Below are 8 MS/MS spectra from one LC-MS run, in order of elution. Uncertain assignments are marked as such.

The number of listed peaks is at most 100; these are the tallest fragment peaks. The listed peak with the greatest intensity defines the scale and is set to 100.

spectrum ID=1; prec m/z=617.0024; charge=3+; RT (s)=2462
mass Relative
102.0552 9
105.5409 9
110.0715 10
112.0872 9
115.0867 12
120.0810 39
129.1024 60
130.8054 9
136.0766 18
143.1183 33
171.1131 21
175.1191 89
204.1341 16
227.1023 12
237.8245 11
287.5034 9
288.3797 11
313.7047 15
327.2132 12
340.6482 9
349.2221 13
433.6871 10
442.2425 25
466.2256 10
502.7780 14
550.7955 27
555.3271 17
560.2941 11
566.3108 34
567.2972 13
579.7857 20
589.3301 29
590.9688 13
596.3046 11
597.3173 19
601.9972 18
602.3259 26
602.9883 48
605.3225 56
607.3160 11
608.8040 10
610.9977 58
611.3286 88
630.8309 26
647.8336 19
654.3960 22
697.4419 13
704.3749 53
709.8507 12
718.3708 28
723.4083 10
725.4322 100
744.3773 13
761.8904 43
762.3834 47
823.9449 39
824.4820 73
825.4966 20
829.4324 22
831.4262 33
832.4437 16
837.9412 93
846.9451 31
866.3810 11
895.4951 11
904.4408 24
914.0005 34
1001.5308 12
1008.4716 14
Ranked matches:
1) GLRDLVAVVGEEALTER plus a sodium ion in place of a proton (+21.982 Da), site not determined	90%
Fragment matches: E immonium (102.06), R-NH3 immonium (112.09), a2 (143.12), b2 (171.11), y1 (175.12), b3 (327.21), b4 (442.24), b5 (555.33), y15^3 (560.29), b11^2 (566.31), y5 (589.33), p-H2O^3 (611.00), p-NH3^3 (611.33), b12^2 (630.83), y12^2 (647.83), b6 (654.40), y13^2 (704.37), y6 (718.37), b7 (725.43), y14^2 (761.89), b16-NH3^2 (829.43), y15-NH3^2 (831.43), b16^2 (837.94), y9-NH3 (1008.47)

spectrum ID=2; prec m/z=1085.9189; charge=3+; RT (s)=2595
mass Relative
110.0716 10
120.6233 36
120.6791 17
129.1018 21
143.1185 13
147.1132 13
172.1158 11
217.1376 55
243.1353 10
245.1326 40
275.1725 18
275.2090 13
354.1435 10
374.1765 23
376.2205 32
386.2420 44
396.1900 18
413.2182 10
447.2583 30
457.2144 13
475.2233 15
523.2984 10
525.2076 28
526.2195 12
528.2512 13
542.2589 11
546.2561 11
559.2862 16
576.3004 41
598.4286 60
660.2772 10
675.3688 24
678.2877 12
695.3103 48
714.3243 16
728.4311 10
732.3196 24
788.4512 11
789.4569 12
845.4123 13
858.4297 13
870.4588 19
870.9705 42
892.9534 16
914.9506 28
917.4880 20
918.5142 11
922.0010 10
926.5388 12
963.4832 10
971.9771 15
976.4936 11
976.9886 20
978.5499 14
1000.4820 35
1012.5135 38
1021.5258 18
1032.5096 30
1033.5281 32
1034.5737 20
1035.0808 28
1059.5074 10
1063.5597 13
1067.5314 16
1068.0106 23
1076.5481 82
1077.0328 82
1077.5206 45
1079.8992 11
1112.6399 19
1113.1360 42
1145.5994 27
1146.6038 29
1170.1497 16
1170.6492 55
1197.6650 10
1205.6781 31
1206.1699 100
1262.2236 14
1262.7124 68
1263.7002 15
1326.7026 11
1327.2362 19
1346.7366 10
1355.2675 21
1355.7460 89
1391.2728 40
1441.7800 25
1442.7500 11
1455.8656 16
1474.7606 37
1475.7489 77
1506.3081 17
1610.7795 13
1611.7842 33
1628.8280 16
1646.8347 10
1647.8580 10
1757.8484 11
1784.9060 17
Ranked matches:
1) MLETAGEIADGVLIN(+0.98)ASNPKDFEAAVPLIKK	50%
2) MLETAGEIADGVLINASN(+0.98)PKDFEAAVPLIKK	45%
Fragment matches for the first candidate: y1-H2O (129.10), y1 (147.11), a2 (217.14), b2 (245.13), y2 (275.21), b3 (374.18), b4-H2O (457.21), b4 (475.22), b5-H2O (528.25), b5 (546.26), y5 (598.43), b7-H2O (714.32), y13^2 (728.43), b7 (732.32), b8 (845.41), y17^2 (922.00), y18^2 (978.55), y19^2 (1035.08), p-H2O^3 (1079.90), y21^2 (1113.14), y22^2 (1170.65), y23-NH3^2 (1197.67), y23^2 (1206.17), y24^2 (1262.71), y25^2 (1327.24), y26-H2O^2 (1346.74), y26^2 (1355.75), y27^2 (1391.27), y28^2 (1441.78), y13 (1455.87), y29^2 (1506.31)

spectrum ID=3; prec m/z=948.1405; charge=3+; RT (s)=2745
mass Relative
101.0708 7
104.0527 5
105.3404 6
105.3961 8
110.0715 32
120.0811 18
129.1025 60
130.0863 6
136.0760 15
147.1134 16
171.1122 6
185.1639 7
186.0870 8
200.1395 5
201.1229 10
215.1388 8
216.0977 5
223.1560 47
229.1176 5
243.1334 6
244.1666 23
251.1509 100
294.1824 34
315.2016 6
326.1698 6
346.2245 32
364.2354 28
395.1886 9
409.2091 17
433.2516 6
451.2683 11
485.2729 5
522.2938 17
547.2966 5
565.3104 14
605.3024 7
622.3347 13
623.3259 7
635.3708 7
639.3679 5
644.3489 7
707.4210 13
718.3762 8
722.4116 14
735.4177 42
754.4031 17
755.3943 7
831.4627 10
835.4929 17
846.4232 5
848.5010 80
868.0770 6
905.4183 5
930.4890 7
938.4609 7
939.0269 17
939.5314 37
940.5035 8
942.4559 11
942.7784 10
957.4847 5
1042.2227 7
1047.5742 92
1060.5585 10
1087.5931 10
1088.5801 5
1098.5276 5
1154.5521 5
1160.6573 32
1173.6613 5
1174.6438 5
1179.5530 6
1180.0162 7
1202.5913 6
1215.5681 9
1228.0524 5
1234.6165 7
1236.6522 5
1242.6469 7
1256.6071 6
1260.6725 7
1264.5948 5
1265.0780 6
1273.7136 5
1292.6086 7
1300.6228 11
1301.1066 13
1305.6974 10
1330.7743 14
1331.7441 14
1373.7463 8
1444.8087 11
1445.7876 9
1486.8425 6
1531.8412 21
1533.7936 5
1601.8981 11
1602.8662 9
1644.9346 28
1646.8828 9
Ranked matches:
1) KIFEEAEENSPSIIFIDEIDAVAPK and a potassium ion in place of a proton (+37.956 Da), position not fixed by the fragments	35%
Fragment matches: F immonium (120.08), y1-H2O (129.10), y1-NH3 (130.09), y1 (147.11), y2 (244.17), y3 (315.20), b6 (718.38), y13^2 (722.41), p-NH3^3 (942.46), y9 (957.48), y20^2 (1098.53), y21-NH3^2 (1154.55), b20^2 (1179.55), b22^2 (1264.59), y23-NH3^2 (1292.61), y23^2 (1301.11)

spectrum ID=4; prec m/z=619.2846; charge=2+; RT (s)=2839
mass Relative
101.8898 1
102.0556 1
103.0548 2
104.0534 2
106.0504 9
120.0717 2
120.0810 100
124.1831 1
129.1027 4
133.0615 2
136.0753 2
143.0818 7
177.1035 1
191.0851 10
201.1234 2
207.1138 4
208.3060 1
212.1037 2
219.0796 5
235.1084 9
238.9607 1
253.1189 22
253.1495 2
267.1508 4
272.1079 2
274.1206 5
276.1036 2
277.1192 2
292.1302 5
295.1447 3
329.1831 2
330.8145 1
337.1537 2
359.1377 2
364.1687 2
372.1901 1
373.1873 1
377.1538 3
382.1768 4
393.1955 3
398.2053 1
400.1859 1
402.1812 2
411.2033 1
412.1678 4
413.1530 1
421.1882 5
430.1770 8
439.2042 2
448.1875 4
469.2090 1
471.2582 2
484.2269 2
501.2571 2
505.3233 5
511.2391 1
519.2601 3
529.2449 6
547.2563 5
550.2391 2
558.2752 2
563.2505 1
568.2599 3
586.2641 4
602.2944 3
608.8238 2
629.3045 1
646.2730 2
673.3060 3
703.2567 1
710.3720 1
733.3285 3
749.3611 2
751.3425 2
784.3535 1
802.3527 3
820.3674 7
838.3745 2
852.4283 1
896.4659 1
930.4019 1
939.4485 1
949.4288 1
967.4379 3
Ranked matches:
1) SMGTAVGFSFFS	99%
Chemical formula: C57H80N12O17S; Theoretical neutral mass: 1236.5485 Da; Precursor mass error: +5.0 ppm; Intensity explained: 69%; Peptide ends: one end was not made by the enzyme
Fragment matches: M immonium (104.05), y1 (106.05), F immonium (120.08), a2 (191.09), b2 (219.08), y2-H2O (235.11), y2 (253.12), int(FF-CO) (267.15), int(GFS-H2O) (274.12), b3 (276.10), int(GFS) (292.13), int(FF) (295.14), int(GTAV) (329.18), b4-H2O (359.14), b4 (377.15), y3-H2O (382.18), y3 (400.19), b5-H2O (430.18), b5 (448.19), y4-H2O (469.21), a6 (519.26), b6-H2O (529.24), b6 (547.26), b7-H2O (586.26), y6-H2O (673.31), b8-H2O (733.33), b8 (751.34), b9-H2O (820.37), b9 (838.37), b10-H2O (967.44)

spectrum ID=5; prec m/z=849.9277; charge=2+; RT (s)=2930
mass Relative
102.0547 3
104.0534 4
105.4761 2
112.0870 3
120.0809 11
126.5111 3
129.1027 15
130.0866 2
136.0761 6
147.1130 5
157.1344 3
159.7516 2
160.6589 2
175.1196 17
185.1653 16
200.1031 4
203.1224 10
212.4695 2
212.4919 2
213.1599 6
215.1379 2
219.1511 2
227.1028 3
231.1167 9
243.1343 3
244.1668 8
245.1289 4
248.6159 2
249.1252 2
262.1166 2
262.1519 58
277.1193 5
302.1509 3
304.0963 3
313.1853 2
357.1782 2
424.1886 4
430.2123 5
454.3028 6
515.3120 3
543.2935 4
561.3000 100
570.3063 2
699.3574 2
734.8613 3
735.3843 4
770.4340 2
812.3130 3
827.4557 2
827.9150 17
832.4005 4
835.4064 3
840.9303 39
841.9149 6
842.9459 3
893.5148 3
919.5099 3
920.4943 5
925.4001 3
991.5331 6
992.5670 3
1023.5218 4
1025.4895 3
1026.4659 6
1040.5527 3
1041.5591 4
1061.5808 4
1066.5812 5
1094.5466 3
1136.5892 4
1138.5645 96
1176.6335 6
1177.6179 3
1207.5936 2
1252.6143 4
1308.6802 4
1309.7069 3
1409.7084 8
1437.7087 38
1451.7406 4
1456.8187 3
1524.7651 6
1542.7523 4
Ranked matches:
1) MVAQLLTLMDGLESR with a sodium ion in place of a proton (+21.982 Da) (unlocalised)	70%
Fragment matches: E immonium (102.05), M immonium (104.05), R-NH3 immonium (112.09), y1 (175.12), int(AQ) (200.10), a2 (203.12), int(LT) (215.14), b2 (231.12), int(LE) (243.13), y2-NH3 (245.13), y2 (262.15), b3 (302.15), int(AQL) (313.19), b4 (430.21), b5 (543.29), y5 (561.30), y12^2 (699.36), y7-NH3 (812.31), p-H2O^2 (840.93), y8-NH3 (925.40), y9-NH3 (1026.47), b10 (1138.56), y11-NH3 (1252.61), b12 (1308.68), a13 (1409.71), b13 (1437.71)

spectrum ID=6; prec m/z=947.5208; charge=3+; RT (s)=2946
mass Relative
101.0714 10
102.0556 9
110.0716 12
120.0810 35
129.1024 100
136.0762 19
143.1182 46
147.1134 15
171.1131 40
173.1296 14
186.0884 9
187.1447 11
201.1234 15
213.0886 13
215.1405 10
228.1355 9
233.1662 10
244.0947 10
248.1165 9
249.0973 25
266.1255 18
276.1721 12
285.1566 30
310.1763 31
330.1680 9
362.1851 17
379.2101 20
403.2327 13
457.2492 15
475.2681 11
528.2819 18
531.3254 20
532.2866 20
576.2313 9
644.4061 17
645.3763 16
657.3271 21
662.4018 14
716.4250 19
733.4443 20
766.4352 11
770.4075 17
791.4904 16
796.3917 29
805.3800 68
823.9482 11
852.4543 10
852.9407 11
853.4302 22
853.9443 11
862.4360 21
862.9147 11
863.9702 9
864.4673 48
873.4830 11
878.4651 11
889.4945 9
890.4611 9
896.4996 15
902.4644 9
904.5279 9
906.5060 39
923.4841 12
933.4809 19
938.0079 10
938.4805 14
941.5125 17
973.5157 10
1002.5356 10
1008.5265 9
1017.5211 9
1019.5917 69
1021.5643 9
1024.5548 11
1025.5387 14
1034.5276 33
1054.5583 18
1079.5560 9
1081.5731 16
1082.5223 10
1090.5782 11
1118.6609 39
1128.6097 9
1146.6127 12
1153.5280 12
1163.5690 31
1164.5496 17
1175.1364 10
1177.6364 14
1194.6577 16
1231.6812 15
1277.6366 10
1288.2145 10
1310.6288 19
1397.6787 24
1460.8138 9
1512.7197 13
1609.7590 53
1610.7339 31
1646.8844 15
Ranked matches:
1) QHLLGLAYQGLN(+0.98)ADNLVIDFIKANAK	95%
Chemical formula: C129H206N34O38; Theoretical neutral mass: 2839.5232 Da; Precursor mass error: +6.1 ppm; Intensity explained: 54%
Fragment matches: a1 (101.07), H immonium (110.07), F immonium (120.08), y1-H2O (129.10), Y immonium (136.08), int(LG-CO) (143.12), y1 (147.11), int(LG) (171.11), int(QG) (186.09), y2-NH3 (201.12), int(NL) (228.14), b2-H2O (248.12), b2-NH3 (249.10), b2 (266.13), b3-NH3 (362.19), b3 (379.21), y4 (403.23), b4-NH3 (475.27), y5 (531.33), b5-NH3 (532.29), y6 (644.41), b6-NH3 (645.38), b6 (662.40), b7 (733.44), y14^2 (766.44), y7 (791.49), b15-H2O^2 (796.39), y15^2 (823.95), b16-H2O^2 (852.94), b16-NH3^2 (853.43), y8-NH3 (889.49), b8 (896.50), b17-H2O^2 (902.46), y8 (906.51), p-H2O^3 (941.51), y9 (1019.59), b9 (1024.55), b19^2 (1025.54), y19^2 (1054.56), b10 (1081.57), y10 (1118.66), y21^2 (1146.61), y22^2 (1175.14), b11-NH3 (1177.64), b11 (1194.66), y23^2 (1231.68), y24^2 (1288.21), y13 (1460.81), y15 (1646.88)

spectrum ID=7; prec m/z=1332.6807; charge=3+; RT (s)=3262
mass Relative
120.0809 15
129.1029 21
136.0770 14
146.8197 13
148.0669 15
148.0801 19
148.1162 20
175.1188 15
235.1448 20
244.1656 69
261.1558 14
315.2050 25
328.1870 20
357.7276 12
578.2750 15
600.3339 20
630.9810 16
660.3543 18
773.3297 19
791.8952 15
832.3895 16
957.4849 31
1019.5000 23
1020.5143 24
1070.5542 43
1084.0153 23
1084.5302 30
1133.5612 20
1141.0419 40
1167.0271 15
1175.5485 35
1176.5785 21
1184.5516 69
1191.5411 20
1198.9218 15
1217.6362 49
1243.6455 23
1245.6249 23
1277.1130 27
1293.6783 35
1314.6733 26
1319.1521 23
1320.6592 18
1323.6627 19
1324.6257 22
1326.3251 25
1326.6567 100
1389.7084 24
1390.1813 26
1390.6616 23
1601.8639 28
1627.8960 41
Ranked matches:
1) YVGETEENLRKIFEEAEENSPSIIFIDEIDAVAPK as its M+1 isotope	90%
Chemical formula: C178H276N42O62; Theoretical neutral mass: 3993.9735 Da; Intensity explained: 52%
Fragment matches: F immonium (120.08), y1-H2O (129.10), Y immonium (136.08), a2 (235.14), y2 (244.17), y3 (315.21), y6 (600.33), y9 (957.48), b17^2 (1019.50), y10 (1070.55), b18^2 (1084.02), b19^2 (1141.04), b20-H2O^2 (1175.55), b20^2 (1184.55), b10 (1191.54), y11 (1217.64), b23-NH3^2 (1324.63), p-H2O^3 (1326.33), p-NH3^3 (1326.66), y15 (1627.90)

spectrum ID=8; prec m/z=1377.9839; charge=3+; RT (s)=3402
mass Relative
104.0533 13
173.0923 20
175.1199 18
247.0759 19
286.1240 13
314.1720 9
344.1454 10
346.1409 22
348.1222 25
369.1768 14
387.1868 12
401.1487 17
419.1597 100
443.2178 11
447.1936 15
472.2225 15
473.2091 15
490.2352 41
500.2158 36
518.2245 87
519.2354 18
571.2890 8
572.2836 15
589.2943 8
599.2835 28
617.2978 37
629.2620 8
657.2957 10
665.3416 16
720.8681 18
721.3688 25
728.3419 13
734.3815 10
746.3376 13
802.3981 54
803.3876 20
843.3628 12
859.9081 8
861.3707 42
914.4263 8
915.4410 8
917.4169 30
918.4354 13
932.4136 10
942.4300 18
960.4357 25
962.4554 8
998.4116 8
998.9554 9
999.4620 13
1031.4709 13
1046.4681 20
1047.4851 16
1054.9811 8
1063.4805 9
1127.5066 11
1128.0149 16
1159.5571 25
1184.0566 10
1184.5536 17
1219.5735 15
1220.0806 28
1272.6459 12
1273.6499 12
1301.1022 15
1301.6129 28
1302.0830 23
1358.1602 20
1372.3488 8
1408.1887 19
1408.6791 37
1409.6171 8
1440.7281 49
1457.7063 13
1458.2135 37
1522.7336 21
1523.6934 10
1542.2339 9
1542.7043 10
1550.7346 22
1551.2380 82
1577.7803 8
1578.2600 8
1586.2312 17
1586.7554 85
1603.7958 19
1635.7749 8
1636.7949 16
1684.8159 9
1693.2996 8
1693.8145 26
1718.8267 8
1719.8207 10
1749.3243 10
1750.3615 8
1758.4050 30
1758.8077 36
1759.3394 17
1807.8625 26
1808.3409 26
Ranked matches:
1) ATMDVVEDVAGEVTLYALEQYNDYPALLEDH(+15.99)FGGSQR	55%
2) ATMDVVEDVAGEVTLYALEQYNDYP(+15.99)ALLEDHFGGSQR	15%
Fragment matches for the first candidate: M immonium (104.05), b2 (173.09), y1 (175.12), int(MD) (247.08), b3-H2O (286.12), int(DVV) (314.17), int(VED) (344.15), int(TMD) (348.12), int(GEVT) (387.19), b4-H2O (401.15), b4 (419.16), int(DVVE) (443.22), int(TMDV) (447.19), a5 (490.24), b5-H2O (500.22), b5 (518.22), b6-H2O (599.28), b6 (617.30), b7-H2O (728.34), b7 (746.34), y14^2 (803.39), b8-H2O (843.36), b8 (861.37), b9-H2O (942.43), b9 (960.44), y17^2 (999.46), b10 (1031.47), y18-NH3^2 (1054.98), y18^2 (1063.48), y19^2 (1128.01), y20^2 (1184.55), y21^2 (1220.08), y22^2 (1301.61), y23^2 (1358.16), y24^2 (1408.68), y25^2 (1458.21), y26^2 (1522.73), y27-H2O^2 (1542.23), y27-NH3^2 (1542.70), y27^2 (1551.24), y28-H2O^2 (1577.78), y28-NH3^2 (1578.26), y28^2 (1586.76), y30-H2O^2 (1684.82), b16 (1693.81), y31-H2O^2 (1749.32), y32^2 (1807.86)

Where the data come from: The study covers Nitratidesulfovibrio vulgaris str. Hildenborough and Methanococcus maripaludis S2. The sample: treatment: monoculture; material: whole cells; medium: CCMA medium, anaerobic, 37 °C; time: stationary phase. Enzyme: trypsin. Fragmentation was carried out by HCD, with Orbitrap Exploris 480 as the instrument.